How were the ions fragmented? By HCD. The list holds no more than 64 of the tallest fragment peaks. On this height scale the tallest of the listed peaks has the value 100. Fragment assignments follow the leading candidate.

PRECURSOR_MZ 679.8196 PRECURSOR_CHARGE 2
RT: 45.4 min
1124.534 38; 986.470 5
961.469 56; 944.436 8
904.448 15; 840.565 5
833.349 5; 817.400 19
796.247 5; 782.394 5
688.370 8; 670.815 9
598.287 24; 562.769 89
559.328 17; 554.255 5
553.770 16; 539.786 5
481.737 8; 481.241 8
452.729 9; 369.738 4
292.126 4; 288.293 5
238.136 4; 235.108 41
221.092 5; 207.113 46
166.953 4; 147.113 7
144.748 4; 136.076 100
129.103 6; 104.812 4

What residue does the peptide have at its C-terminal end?
Lysine (K).

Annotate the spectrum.
147.113 y1; 559.328 y4; 688.370 y5; 817.400 y6; 904.448 y7; 452.729 y7²⁺; 961.469 y8; 481.241 y8²⁺; 1124.534 y9; 562.769 y9²⁺; 598.287 y10²⁺; 235.108 b2; 129.103 y1-H2O; 944.436 y8-NH3; 553.770 y9-H2O²⁺; 554.255 y9-NH3²⁺; 207.113 a2; 670.815 prec-H2O²⁺; 221.092 int(YG); 136.076 imm. Y

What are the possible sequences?
YAYGSEEQRQK (prob. 99%)